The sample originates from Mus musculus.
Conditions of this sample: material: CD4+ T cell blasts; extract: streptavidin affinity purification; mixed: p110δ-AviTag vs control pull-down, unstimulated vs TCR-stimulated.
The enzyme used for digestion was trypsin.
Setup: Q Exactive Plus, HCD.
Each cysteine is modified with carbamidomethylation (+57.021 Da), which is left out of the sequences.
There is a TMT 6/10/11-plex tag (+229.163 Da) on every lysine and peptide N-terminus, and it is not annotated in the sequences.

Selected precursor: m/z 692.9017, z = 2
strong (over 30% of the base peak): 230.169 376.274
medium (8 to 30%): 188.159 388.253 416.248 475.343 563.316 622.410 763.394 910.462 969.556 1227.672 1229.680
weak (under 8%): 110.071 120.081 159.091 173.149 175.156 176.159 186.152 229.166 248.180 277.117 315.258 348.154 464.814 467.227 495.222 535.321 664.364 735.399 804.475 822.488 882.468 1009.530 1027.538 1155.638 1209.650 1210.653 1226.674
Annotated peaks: 376.274: y(1), 475.343: y(2), 622.410: y(3), 822.488: y(5), 969.556: y(6), 416.248: b(1), 563.316: b(2), 763.394: b(4), 910.462: b(5), 1009.530: b(6), 804.475: y(5)-H2O, 388.253: a(1), 535.321: a(2), 664.364: a(3), 735.399: a(4), 882.468: a(5), 277.117: FE internal, 348.154: FEA internal, 495.222: FEAF internal, 120.081: immonium F, 159.091: immonium W, 230.169: tag ion
ID: WFEAFVK, probability 0.99
Molecular formula: C64[13C]8H103N11[15N]2O14
Error: -4.9 ppm
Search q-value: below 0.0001
Protein's organism: Mus musculus
Order taken from the database: E3-A4